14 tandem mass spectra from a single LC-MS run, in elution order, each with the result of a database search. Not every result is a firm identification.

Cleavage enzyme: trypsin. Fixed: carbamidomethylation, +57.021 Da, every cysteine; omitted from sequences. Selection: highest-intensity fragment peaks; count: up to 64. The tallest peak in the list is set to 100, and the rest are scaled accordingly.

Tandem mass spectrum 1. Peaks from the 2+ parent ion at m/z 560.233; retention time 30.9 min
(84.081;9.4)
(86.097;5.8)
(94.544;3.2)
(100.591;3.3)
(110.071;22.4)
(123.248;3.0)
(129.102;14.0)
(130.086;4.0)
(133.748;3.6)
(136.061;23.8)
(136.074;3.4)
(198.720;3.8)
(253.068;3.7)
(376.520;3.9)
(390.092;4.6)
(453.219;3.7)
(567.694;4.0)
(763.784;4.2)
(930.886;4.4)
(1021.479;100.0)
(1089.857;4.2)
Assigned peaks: none made
Candidate sequences: unassigned

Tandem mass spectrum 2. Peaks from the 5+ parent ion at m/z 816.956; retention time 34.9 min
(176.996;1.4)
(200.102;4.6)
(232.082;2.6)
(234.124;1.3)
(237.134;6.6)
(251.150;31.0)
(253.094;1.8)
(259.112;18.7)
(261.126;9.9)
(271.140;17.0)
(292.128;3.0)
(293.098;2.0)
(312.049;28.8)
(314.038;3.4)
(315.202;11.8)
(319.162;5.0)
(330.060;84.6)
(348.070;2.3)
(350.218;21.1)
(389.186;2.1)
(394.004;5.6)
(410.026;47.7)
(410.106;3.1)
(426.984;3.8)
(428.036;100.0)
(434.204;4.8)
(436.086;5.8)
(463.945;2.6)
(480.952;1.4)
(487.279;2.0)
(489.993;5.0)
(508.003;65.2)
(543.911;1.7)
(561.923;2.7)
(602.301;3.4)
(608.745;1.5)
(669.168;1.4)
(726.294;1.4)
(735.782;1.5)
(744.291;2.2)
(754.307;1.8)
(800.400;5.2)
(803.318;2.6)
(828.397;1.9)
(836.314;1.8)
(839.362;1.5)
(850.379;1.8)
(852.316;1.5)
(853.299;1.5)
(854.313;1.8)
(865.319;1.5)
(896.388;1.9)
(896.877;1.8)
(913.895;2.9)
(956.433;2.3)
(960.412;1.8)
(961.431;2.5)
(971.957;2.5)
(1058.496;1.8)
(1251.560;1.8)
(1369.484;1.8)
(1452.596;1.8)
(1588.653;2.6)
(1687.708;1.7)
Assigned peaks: none made
Candidate sequences: none found

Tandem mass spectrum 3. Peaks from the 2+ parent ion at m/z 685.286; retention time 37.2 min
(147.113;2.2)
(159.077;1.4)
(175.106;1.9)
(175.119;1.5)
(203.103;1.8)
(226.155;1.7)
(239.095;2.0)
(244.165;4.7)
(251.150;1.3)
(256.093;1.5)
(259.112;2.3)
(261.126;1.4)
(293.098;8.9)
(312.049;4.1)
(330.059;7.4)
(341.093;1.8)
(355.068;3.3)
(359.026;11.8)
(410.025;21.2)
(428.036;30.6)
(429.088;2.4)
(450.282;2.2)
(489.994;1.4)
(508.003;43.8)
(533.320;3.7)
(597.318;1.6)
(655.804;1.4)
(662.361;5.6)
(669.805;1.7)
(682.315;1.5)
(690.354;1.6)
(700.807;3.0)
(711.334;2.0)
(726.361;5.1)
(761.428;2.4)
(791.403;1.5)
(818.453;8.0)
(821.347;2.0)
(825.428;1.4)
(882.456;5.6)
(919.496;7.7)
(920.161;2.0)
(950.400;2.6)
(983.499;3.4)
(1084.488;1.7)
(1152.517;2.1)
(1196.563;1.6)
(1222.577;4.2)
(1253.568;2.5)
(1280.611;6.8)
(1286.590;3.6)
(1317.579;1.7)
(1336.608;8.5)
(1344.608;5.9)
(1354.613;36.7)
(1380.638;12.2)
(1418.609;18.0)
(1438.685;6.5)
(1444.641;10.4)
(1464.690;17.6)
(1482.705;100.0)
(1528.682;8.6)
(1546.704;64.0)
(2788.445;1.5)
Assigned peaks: none made
Candidate sequences: none found

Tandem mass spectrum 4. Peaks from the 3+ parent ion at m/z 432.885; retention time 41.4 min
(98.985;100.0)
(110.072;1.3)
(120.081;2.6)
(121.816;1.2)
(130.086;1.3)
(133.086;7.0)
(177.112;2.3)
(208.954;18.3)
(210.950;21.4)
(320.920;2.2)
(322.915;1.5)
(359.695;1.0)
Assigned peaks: none made
Candidate sequences:
#1 KTSCSMRNLSL: outside chance, 25%

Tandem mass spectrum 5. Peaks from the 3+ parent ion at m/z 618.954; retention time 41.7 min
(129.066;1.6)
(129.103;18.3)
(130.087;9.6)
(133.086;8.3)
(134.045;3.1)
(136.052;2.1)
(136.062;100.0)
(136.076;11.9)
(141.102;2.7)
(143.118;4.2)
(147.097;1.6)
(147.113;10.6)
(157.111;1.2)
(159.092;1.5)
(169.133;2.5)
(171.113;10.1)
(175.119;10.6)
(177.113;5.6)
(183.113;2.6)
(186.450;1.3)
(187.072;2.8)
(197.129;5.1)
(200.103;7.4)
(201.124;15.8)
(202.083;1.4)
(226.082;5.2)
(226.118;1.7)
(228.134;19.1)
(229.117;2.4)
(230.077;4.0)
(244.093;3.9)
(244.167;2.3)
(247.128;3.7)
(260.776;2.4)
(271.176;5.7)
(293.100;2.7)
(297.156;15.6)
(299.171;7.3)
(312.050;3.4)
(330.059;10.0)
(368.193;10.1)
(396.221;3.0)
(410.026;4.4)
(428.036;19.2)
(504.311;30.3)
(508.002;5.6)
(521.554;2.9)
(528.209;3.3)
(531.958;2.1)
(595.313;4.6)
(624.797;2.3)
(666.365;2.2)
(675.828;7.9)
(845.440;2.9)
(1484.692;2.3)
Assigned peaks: 134.045 (y(1)+ +D); 247.128 (y(2)+ +L); 171.113 (b(2)+ +VA); 228.134 (b(3)+ +G); 299.171 (b(4)+ +A); 396.221 (b(5)+ +P); 595.313 (b(7)+ +AQ); 666.365 (b(8)+ +A); 229.117 (y(2)-H2O+); 143.118 (a(2)+); 271.176 (a(4)+)
Candidate sequences:
#1 VAGAPAQAAGNNDLDNELD: probable, 90%

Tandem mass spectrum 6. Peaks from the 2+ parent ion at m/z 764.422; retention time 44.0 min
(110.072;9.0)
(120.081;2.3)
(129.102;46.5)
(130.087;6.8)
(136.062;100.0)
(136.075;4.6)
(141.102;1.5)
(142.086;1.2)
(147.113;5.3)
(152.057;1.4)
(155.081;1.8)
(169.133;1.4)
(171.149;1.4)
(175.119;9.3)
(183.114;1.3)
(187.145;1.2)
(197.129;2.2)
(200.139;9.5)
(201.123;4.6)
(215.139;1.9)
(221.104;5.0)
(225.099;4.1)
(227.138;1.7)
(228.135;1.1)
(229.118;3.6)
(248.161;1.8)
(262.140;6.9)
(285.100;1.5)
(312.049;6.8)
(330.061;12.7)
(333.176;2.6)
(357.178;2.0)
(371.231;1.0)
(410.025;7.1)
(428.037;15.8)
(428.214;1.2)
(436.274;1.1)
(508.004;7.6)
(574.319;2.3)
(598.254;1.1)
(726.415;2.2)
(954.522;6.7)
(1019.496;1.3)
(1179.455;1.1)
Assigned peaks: 262.140 (y(2)+ +KD); 333.176 (y(3)+ +A); 574.319 (y(5)+ +LQ); 371.231 (b(3)+ +KLE); 726.415 (b(6)+ +QNI); 954.522 (b(8)+ +LD)
Candidate sequences:
#1 KLEQNILDLQAKD: probable, 90%

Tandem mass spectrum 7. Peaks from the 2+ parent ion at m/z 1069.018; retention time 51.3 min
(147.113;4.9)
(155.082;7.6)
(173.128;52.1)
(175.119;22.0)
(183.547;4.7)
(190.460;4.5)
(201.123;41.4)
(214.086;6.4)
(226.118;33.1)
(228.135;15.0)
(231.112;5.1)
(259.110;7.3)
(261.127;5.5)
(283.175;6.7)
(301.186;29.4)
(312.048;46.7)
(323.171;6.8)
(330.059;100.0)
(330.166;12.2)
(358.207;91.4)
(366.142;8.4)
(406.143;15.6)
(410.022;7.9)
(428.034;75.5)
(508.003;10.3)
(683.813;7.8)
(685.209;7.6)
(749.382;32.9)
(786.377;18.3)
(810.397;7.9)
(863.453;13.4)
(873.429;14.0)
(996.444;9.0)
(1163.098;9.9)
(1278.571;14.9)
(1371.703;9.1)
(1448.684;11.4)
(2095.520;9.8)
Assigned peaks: 147.113 (y(1)+ +K); 301.186 (y(3)+ +PG); 358.207 (y(4)+ +G); 749.382 (y(7)+ +YEV); 201.123 (b(2)+ +TV); 330.166 (b(3)+ +E); 283.175 (y(3)-H2O+); 173.128 (a(2)+)
Candidate sequences:
#1 TVEFM(+15.99)AAEGVSHLYEVGPGK: probable, 90%

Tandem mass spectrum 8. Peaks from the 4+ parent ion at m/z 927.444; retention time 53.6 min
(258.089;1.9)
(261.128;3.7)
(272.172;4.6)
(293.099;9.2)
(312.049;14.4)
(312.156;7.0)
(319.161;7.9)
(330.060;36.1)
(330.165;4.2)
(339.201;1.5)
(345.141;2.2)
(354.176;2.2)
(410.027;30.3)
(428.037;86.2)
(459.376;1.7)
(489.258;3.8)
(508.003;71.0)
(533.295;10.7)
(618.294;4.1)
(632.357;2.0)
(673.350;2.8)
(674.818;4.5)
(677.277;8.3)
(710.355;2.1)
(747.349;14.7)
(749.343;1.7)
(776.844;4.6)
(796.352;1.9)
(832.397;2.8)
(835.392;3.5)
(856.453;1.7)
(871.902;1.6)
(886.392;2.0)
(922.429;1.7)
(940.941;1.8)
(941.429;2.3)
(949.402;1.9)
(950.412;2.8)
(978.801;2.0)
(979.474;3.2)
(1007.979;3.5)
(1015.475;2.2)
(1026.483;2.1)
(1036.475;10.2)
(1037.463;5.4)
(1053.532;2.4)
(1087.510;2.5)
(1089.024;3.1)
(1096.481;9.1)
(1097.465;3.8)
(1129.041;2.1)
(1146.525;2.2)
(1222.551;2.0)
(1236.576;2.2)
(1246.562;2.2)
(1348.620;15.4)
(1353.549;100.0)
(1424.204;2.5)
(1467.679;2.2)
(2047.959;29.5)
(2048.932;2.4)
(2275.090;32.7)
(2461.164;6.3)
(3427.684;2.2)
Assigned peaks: 489.258 (y(3)+ +WQR); 618.294 (y(4)+ +E); 747.349 (y(5)+ +E); 949.402 (y(7)+ +SD); 1096.481 (y(8)+ +F); 1353.549 (y(10)+ +PC); 677.277 (y(10)++); 776.844 (y(12)++ +AK); 2047.959 (y(17)+); 2461.164 (y(21)+); 1146.525 (y(30)+++); 1246.562 (b(12)+); 1015.475 (y(17)-H2O++); 345.141 (int(SEQ))
Candidate sequences:
#1 VIGCSEQSGSIQGLDKPILGDAKPCFSDEEWQR: probable, 90%

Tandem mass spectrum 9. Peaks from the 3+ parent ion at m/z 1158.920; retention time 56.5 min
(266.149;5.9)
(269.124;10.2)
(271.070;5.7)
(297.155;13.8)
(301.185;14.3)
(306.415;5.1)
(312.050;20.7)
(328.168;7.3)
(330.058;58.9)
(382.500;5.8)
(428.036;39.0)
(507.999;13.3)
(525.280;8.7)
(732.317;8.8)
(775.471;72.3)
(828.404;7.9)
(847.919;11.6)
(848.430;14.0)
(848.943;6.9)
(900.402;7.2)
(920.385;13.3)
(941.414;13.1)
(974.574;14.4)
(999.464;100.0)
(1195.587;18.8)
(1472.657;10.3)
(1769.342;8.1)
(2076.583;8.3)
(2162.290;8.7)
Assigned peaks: none made
Candidate sequences: unidentified

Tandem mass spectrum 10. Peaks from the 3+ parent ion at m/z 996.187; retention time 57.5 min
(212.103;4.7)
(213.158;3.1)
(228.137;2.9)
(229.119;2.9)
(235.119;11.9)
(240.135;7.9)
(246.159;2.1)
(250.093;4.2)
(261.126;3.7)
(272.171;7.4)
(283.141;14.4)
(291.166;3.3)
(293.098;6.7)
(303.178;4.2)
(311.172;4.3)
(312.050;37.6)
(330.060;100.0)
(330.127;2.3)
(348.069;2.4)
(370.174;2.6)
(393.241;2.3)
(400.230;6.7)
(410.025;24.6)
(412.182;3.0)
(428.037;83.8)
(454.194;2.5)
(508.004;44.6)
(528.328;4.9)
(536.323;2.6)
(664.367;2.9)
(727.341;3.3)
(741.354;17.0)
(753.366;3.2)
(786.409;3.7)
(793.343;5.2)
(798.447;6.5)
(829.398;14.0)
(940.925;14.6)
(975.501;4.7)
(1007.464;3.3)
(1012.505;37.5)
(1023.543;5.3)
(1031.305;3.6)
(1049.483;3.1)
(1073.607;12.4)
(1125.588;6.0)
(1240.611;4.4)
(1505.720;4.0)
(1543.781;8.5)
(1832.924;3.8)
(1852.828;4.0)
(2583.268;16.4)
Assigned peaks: 303.178 (y(2)+ +QR); 400.230 (y(3)+ +P); 528.328 (y(4)+ +K); 786.409 (y(6)+ +EE); 1012.505 (y(8)+ +PE); 1125.588 (y(9)+ +I); 1240.611 (y(10)+ +D); 1505.720 (y(12)+ +HQ); 753.366 (y(12)++); 829.398 (b(9)+); 240.135 (b(3)-H2O+); 311.172 (b(4)-H2O+)
Candidate sequences:
#1 VTGASLENGLLAIELHQDIPEEEKPQR: probable, 90%

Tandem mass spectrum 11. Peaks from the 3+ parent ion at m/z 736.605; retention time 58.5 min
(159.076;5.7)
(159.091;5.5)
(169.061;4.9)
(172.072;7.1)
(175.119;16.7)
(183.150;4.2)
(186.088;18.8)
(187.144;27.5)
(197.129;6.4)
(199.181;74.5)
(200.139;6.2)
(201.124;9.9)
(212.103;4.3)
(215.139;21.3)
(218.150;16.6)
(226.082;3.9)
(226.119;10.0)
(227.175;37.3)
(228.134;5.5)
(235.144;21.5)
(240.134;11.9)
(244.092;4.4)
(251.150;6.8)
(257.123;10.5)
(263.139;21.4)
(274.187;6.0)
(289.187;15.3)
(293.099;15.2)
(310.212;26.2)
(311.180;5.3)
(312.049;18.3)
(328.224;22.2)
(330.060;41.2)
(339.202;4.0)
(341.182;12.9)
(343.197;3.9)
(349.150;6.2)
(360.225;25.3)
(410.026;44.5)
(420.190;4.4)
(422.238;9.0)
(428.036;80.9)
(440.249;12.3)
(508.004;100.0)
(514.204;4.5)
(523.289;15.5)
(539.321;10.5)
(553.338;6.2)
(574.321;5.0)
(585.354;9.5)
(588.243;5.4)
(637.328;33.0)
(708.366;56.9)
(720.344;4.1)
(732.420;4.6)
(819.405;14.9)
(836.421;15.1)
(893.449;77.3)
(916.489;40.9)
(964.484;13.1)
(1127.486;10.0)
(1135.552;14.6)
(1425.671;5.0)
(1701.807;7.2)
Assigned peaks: none made
Candidate sequences: no confident match
Several fragments fit a peptide of similar m/z: IITIGSVVGTMGNAGQANYAAAK/3 at m/z 736.39, with 218.150 (y(2)+); 227.175 (b(2)+); 289.187 (y(3)+); 328.224 (b(3)+); 360.225 (y(4)+); 523.289 (y(5)+); 637.328 (y(6)+); 708.366 (y(7)+); 836.421 (y(8)+); 893.449 (y(9)+); 964.484 (y(10)+); 1135.552 (y(12)+)

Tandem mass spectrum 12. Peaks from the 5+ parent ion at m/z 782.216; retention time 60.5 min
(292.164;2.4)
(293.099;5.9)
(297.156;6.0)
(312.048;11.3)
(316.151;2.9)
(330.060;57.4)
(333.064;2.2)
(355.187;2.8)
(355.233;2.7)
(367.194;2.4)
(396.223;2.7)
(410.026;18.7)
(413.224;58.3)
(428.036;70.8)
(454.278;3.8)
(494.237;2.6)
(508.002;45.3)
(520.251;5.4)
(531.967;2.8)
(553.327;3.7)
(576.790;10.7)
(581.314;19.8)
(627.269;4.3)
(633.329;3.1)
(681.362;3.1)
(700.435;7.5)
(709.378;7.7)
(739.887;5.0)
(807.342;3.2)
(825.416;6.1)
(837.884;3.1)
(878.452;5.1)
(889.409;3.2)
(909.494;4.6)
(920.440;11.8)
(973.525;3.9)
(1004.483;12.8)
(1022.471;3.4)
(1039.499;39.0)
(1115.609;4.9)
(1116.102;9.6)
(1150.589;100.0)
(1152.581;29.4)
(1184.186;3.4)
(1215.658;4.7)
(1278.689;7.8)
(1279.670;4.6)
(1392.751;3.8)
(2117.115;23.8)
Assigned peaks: 454.278 (y(4)+); 292.164 (y(5)++ +E); 825.416 (y(8)+ +GNA); 1150.589 (y(11)+ +PEV); 1278.689 (y(12)+ +K); 2117.115 (y(19)+); 1115.609 (y(20)++ +L); 413.224 (b(4)+); 581.314 (b(6)+ +PA); 709.378 (b(7)+ +Q); 355.187 (b(7)++); 1039.499 (b(10)+ +QSD); 520.251 (b(10)++); 1152.581 (b(11)+ +L); 576.790 (b(11)++); 633.329 (b(12)++ +I); 739.887 (b(14)++ +NV); 1022.471 (b(10)-NH3+); 681.362 (b(13)-H2O++); 973.525 (b(19)-NH3++); 297.156 (int(QPA)); 316.151 (int(SDL)); 1116.102 (y(20)++ iso1)
Candidate sequences:
#1 RAGQPAQQSDLINVAQLTAQYYVLKPEVGNAEHAVK: probable, 90%

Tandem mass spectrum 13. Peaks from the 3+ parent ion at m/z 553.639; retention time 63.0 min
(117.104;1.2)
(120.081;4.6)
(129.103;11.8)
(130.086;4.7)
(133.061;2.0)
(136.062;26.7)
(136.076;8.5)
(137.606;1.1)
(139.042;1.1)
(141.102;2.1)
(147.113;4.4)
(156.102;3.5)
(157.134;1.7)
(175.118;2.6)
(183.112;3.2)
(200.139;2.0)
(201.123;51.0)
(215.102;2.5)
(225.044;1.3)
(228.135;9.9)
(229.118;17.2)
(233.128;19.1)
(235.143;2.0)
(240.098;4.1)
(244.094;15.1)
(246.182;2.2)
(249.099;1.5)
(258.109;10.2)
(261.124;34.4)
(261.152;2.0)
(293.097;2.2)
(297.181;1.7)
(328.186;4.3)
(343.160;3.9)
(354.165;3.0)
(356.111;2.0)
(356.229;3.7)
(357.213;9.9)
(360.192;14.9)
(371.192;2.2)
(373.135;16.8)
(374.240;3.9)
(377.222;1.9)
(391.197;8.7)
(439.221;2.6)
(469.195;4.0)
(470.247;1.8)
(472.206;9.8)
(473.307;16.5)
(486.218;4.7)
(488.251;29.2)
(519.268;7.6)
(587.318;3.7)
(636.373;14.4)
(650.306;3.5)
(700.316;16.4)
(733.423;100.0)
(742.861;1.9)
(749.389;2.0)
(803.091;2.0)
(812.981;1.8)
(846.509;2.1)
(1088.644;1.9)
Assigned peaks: 147.113 (y(1)+ +K); 246.182 (y(2)+ +V); 374.240 (y(3)+ +Q); 473.307 (y(4)+ +V); 636.373 (y(5)+ +Y); 733.423 (y(6)+ +P); 846.509 (y(7)+ +L); 1088.644 (y(9)+ +EL); 229.118 (b(2)+ +DI); 328.186 (b(3)+ +V); 700.316 (b(6)+ +DQE); 129.103 (y(1)-H2O+); 130.086 (y(1)-NH3+); 356.229 (y(3)-H2O+); 357.213 (y(3)-NH3+); 201.123 (a(2)+); 200.139 (int(VQ-CO)); 215.102 (int(VD)); 228.135 (int(VQ)); 233.128 (int(PY-CO)); 240.098 (int(QE-H2O)); 244.094 (int(DQ)); 258.109 (int(QE)); 261.124 (int(PY)); 343.160 (int(VDQ)); 360.192 (int(PYV)); 371.192 (int(QEL)); 373.135 (int(DQE)); 391.197 (int(YVQ)); 472.206 (int(VDQE)); 486.218 (int(DQEL)); 488.251 (int(PYVQ)); 587.318 (int(PYVQV)); 136.076 (immonium Y)
Candidate sequences:
#1 DIVDQELLPYVQVK: secure, 98%

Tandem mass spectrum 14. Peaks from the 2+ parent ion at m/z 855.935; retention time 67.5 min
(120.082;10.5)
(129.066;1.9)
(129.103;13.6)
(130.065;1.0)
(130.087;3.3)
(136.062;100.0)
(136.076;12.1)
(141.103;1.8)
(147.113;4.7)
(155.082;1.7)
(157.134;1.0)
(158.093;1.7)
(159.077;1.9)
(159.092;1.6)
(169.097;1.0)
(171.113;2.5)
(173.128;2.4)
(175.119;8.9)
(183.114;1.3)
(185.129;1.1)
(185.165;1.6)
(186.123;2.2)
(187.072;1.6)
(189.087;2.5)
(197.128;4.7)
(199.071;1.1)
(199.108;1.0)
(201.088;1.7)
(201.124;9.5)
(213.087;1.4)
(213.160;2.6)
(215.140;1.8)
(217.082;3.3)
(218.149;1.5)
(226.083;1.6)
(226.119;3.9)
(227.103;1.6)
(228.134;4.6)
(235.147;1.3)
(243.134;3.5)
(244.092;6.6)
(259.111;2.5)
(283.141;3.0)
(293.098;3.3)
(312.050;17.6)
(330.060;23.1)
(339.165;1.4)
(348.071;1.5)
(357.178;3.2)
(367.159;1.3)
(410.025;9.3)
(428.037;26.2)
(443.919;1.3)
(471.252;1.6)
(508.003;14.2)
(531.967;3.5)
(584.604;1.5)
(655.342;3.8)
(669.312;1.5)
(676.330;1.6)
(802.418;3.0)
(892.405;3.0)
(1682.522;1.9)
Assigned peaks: none made
Candidate sequences: no peptide assigned